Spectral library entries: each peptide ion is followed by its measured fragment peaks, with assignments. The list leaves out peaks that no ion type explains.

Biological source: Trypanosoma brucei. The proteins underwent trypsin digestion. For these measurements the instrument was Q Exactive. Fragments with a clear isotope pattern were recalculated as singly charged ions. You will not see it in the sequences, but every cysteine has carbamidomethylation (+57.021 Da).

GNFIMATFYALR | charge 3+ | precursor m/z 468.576
104.053 | 84 <imm M>;
120.081 | 999 <imm F>;
136.076 | 684 <imm Y>;
155.045 | 43 <b2-17>;
158.093 | 30 <y1-17>;
172.072 | 244 <b2>;
175.119 | 257 <y1>;
221.129 | 61 <internal-TF-28>;
233.164 | 148 <internal-FI-28>;
235.107 | 18 <internal-YA>;
249.124 | 19 <internal-TF>;
261.160 | 48 <internal-FI>;
271.177 | 51 <y2-17>;
288.203 | 93 <y2>;
319.139 | 135 <b3>;
342.215 | 19 <y3-17>;
359.241 | 512 <y3>;
412.226 | 27 <y7-18^2>;
432.219 | 22 <b4>;
522.304 | 839 <y4>;
669.373 | 391 <y5>;
770.416 | 164 <y6>;
823.442 | 19 <y7-18>;
824.430 | 118 <y7-17>;
841.451 | 157 <y7>;
954.485 | 19 <y8-18>;
972.489 | 135 <y8>
Confidence: confident